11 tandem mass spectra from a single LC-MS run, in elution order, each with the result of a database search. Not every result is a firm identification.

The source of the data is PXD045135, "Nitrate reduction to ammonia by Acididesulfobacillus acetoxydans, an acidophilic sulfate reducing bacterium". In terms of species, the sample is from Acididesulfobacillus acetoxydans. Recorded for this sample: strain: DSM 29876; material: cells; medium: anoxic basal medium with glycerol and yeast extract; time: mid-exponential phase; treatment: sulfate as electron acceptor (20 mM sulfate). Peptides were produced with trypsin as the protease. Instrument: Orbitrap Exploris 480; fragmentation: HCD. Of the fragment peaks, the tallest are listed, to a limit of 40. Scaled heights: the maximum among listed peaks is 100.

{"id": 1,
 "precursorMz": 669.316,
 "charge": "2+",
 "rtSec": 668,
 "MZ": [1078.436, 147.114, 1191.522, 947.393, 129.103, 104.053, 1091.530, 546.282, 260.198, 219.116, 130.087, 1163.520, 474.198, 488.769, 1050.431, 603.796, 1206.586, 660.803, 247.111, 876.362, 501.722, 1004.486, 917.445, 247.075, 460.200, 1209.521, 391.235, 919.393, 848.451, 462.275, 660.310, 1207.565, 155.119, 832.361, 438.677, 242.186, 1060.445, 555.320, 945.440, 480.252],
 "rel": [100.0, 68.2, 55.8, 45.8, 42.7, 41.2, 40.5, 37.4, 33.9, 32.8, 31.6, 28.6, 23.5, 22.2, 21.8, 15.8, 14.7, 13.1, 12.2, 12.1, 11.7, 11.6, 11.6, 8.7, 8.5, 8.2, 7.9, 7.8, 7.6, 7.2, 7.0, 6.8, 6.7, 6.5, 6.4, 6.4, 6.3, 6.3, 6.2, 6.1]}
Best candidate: MDDQTREAMLK 98%
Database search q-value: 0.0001
Ion assignments:
104.053: immonium M
129.103: y1-H2O
130.087: y1-NH3
147.114: y1
242.186: y2-H2O
247.075: b2
260.198: y2
391.235: y3
438.677: b7^2
462.275: y4
474.198: b8^2
480.252: y8-NH3^2
488.769: y8^2
546.282: y9^2
603.796: y10^2
660.310: prec-H2O^2
660.803: prec-NH3^2
876.362: b7
919.393: a8
947.393: b8
1078.436: b9
1163.520: a10
1191.522: b10
1206.586: y10

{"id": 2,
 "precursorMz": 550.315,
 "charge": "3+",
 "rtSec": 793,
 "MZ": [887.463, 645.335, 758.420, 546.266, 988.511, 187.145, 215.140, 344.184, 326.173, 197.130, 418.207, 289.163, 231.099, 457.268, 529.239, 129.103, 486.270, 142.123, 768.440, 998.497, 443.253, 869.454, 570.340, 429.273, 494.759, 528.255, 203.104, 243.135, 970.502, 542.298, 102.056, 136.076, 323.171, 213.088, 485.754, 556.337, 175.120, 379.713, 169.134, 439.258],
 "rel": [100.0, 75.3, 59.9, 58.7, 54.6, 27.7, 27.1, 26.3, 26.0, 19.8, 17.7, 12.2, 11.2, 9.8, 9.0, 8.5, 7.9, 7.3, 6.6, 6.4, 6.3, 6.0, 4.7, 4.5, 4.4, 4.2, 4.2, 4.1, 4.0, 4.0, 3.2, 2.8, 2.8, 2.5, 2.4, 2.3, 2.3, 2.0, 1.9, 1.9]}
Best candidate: YGKYGLAKPTPANLR 60% / none of these 40%
Ion assignments:
136.076: immonium Y
175.120: y1
570.340: y5
768.440: y7
Probable second peptide in the scan: ITELVQEGGR, 2+, precursor 551.30. Ions: b2 215.140, y3 289.163, b3 344.184, y4 418.207, b4 457.268, y5 546.266, b5 556.337, y6 645.335, y7 758.420, y8 887.463, y9 988.511

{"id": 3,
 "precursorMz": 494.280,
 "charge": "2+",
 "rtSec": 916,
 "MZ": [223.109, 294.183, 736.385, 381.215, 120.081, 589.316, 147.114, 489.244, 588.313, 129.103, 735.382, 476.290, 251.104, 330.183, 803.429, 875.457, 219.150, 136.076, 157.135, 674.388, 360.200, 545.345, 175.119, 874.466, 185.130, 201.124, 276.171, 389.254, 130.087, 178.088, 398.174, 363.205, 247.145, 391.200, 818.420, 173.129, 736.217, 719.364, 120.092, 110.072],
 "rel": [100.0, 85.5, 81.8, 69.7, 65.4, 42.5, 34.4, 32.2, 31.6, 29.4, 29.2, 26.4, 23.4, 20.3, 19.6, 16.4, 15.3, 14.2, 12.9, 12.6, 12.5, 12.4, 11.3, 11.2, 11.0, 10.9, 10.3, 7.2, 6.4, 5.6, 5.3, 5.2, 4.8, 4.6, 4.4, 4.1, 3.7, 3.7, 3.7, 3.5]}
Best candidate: LAEEGVTLR 90%
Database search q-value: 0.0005
Ion assignments:
157.135: a2
175.119: y1
185.130: b2
389.254: y3
545.345: y5
674.388: y6
803.429: y7
874.466: y8
Probable second peptide in the scan: SYFVEANR, 2+, precursor 493.24. Ions: b2 251.104, y3 360.200, b3 398.174, y4 489.244, y5 588.313, y6 735.382

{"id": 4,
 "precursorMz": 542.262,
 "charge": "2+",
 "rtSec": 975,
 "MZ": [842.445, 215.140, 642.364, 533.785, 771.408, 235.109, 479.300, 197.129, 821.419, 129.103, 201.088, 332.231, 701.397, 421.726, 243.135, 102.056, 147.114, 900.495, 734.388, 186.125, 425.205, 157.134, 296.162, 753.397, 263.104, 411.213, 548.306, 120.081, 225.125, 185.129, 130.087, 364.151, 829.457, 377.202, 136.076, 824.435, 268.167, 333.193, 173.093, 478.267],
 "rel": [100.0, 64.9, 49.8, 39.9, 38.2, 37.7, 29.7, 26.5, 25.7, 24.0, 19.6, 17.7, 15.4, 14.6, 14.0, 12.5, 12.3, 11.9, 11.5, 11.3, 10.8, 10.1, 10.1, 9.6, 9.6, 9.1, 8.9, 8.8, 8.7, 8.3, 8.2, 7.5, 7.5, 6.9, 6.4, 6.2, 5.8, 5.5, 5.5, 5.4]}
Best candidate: DFSWDKSAK 99%
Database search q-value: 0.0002
Ion assignments:
120.081: immonium F
129.103: y1-H2O
130.087: y1-NH3
147.114: y1
235.109: a2
263.104: b2
411.213: y7^2
548.306: y5
734.388: y6
821.419: y7
Probable second peptide in the scan: ELAEYFGKK, 2+, precursor 542.79. Ions: b2 243.135, y3 332.231, y4 479.300, y5 642.364, y6 771.408, y7 842.445

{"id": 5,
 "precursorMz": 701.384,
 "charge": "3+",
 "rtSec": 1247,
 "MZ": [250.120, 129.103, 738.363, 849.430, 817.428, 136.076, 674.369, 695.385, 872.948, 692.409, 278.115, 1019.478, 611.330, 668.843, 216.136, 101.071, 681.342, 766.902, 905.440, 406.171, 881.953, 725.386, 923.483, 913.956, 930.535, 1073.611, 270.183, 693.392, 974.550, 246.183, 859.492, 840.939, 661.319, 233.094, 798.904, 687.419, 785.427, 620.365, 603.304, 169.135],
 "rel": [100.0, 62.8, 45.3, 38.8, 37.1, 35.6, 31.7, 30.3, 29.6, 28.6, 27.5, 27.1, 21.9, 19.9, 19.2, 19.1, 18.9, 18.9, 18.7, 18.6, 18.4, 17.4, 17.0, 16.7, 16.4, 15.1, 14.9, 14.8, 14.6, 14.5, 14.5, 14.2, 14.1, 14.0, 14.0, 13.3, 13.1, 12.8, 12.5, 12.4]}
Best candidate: EDAEALKTKLSDAGAKVEVK 60% / none of these 40%
Ion assignments:
129.103: y1-H2O
246.183: y2
695.385: prec-H2O^3
Probable second peptide in the scan: NYQTM[Oxidation]LDLNAGKGPVYM[Oxidation]R, 3+, precursor 701.68. Ions: b2 278.115, b3 406.171, y5 681.342, y6 738.363, y8 923.483

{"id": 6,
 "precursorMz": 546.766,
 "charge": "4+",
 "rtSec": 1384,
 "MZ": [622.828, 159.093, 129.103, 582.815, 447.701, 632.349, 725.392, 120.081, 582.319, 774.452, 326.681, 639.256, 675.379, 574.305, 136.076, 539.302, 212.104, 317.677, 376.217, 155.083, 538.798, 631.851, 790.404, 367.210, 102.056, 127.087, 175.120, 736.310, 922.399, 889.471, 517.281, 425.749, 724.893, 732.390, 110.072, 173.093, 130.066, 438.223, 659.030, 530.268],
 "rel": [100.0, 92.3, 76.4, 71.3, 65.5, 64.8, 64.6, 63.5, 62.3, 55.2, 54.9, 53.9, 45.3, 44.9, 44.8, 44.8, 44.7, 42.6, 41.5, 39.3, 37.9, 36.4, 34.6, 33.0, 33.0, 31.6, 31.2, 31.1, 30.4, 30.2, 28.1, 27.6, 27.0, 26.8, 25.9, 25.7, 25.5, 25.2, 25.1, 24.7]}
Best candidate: EAFDHGPWPNMQVTERAAK 90%
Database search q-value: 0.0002
Ion assignments:
102.056: a1
110.072: immonium H
120.081: immonium F
129.103: y1-H2O
159.093: immonium W
173.093: a2
517.281: y9^2
574.305: y10^2
622.828: y11^2
639.256: b6-H2O
675.379: y6
736.310: b7-H2O
774.452: y7
922.399: b8-H2O

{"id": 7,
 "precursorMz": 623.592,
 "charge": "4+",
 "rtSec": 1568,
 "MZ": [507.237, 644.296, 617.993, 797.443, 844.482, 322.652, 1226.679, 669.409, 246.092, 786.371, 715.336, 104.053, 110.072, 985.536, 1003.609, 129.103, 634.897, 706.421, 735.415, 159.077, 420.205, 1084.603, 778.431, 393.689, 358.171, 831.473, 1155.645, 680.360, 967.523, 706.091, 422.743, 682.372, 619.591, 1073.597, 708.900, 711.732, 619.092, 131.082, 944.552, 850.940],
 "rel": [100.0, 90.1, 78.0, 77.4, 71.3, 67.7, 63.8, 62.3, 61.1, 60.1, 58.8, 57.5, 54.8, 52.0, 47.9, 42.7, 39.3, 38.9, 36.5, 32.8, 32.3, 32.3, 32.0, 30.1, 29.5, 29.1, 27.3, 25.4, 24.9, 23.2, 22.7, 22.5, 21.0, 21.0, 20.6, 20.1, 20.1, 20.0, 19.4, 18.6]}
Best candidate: TGEAGRLFGSVTNKEIADTLKQR 90%
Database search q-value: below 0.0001
Ion assignments:
131.082: a2
159.077: b2
619.092: prec-H2O^4
708.900: y12^2
711.732: y19^3
735.415: y20^3
778.431: y21^3
797.443: y22^3
831.473: y7
944.552: y8
1073.597: y9
Probable second peptide in the scan: GLLERIDTSVAAHSGMGR, 3+, precursor 624.00. Ions: y4 420.205, y5 507.237, y6 644.296, y7 715.336, y8 786.371, b9 985.536, b10 1084.603, b11 1155.645, b12 1226.679

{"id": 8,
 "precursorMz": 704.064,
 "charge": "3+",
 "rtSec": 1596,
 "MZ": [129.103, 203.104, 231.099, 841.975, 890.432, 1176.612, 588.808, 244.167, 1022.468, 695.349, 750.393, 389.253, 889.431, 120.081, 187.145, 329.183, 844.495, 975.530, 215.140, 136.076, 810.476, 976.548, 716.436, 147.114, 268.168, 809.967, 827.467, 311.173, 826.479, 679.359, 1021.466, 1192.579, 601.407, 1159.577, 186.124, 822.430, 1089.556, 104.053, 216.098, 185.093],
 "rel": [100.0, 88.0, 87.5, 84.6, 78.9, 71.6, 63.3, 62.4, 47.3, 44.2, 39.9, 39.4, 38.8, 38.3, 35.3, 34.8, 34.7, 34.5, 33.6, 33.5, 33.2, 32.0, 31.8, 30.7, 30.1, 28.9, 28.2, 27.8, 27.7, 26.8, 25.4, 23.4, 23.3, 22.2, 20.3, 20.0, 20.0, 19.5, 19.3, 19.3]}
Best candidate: ITNVPAHVFKIM[Oxidation]ELSGLPK 90%
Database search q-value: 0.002
Ion assignments:
104.053: immonium M
120.081: immonium F
129.103: y1-H2O
147.114: y1
187.145: a2
215.140: b2
244.167: y2
268.168: int. VPA
311.173: b3-H2O
329.183: b3
809.967: y15-CH4SO^2
810.476: y15-CH4SO^2 isotope
841.975: y15^2

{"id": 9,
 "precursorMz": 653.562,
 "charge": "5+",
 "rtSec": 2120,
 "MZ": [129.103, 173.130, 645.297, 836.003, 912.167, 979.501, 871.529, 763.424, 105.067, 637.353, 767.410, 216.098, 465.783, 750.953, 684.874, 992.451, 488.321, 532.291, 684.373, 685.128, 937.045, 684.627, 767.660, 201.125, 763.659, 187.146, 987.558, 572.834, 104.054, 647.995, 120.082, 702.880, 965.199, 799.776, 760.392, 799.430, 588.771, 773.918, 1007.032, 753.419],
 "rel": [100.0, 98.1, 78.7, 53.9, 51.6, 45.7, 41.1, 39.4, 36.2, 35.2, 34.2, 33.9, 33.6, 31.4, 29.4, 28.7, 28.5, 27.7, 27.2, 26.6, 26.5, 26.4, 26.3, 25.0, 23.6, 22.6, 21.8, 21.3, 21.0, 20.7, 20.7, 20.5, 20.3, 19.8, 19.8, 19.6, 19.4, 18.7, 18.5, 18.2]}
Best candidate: SQSVKPPELVIKPVQNDMEVDIPEFLRR 90%
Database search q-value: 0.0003
Ion assignments:
104.054: immonium M
120.082: immonium F
216.098: b2
465.783: y7^2
572.834: y9^2
637.353: y10^2
702.880: y11^2
760.392: y12^2
912.167: y23^3
979.501: y16^2

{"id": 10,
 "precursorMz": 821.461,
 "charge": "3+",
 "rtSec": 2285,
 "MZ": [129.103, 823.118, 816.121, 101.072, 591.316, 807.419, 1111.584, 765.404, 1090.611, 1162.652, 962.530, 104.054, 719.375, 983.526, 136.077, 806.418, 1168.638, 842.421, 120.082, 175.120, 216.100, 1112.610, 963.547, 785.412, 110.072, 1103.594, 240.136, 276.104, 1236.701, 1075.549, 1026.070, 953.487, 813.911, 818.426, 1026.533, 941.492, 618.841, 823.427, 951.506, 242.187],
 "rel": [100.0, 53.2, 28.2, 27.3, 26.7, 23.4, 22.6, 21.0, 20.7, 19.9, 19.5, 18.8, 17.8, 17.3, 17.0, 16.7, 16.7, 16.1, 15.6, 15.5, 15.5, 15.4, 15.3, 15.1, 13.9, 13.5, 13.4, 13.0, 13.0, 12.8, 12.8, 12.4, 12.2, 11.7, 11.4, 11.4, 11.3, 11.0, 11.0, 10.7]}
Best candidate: KLGDEELFQKLAQGNIDLFKR 90%
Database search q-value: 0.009
Ion assignments:
101.072: immonium Q
120.082: immonium F
175.120: y1
242.187: b2
785.412: b7
941.492: b17-H2O^2
1090.611: y9

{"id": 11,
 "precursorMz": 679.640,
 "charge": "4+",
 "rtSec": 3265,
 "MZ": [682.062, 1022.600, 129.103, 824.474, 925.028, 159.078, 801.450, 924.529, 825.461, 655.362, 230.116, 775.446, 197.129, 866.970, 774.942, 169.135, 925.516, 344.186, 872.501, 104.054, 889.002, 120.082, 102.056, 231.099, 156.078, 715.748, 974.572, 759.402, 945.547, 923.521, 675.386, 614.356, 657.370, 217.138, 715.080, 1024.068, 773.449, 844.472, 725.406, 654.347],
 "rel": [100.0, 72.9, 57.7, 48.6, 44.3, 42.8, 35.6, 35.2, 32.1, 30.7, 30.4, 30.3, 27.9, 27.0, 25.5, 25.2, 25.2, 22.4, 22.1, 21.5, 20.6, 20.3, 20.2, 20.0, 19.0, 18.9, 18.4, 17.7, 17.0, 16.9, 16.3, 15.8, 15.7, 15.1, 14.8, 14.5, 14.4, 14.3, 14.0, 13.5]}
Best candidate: TGATELVPVAEVAQKVQGIVQKALEH 90%
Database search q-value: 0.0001
Ion assignments:
102.056: immonium E
156.078: y1
159.078: b2
169.135: int. VP-CO
197.129: int. VP
230.116: b3
231.099: int. TE
344.186: int. TEL
654.347: b7-H2O
675.386: y12^2
682.062: y19^3
715.080: y20^3
725.406: y6
773.449: b23^3
774.942: y14^2
775.446: y14^2 isotope
824.474: y7
889.002: y16^2
924.529: y17^2
925.028: y17^2 isotope
1022.600: y19^2